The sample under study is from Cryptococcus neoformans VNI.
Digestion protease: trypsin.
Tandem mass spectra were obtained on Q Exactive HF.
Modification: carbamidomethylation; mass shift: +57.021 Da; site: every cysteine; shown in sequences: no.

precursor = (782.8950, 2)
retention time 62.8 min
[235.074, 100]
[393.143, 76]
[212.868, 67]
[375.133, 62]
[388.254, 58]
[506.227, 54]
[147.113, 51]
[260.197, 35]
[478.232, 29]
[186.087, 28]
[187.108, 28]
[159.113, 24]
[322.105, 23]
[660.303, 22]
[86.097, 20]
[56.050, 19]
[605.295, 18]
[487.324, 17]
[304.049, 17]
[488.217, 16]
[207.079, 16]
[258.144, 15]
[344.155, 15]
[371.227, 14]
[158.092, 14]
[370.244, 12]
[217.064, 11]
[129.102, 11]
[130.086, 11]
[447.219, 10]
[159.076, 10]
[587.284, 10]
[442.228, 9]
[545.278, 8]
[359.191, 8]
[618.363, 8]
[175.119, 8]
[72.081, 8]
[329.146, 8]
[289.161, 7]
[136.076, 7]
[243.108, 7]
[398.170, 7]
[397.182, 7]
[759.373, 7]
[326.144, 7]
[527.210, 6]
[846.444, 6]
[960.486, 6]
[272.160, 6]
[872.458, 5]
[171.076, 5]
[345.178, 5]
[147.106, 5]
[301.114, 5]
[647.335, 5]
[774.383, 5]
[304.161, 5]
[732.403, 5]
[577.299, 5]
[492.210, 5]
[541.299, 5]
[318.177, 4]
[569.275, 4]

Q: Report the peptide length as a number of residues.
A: It has 14 residues.

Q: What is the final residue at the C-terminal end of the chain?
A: K, lysine.

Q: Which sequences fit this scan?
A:
* M(ox)SSAIVNNNMVQIK | 99%

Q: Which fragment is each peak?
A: 147.11 = y1, 260.20 = y2, 388.25 = y3, 487.32 = y4, 618.36 = y5, 732.40 = y6, 846.44 = y7, 960.49 = y8, 235.07 = b2, 322.11 = b3, 393.14 = b4, 506.23 = b5, 605.30 = b6, 129.10 = y1-H2O, 130.09 = y1-NH3, 370.24 = y3-H2O, 371.23 = y3-NH3, 171.08 = b2-CH4SO, 217.06 = b2-H2O, 329.15 = b4-CH4SO, 375.13 = b4-H2O, 442.23 = b5-CH4SO, 488.22 = b5-H2O, 541.30 = b6-CH4SO, 587.28 = b6-H2O, 207.08 = a2, 478.23 = a5, 577.30 = a6, 774.38 = p-NH3²⁺, 159.08 = internal-SA, 272.16 = internal-SAI, 359.19 = internal-SSAI, 72.08 = imm. V, 86.10 = imm. L/I
Likely co-fragmented peptide: NAGTAEFLVDQQNR (2+, m/z 781.88): 175.12 = y1, 186.09 = b2, 243.11 = b3, 289.16 = y2, 344.16 = b4, 545.28 = y4, 660.30 = y5, 759.37 = y6, 872.46 = y7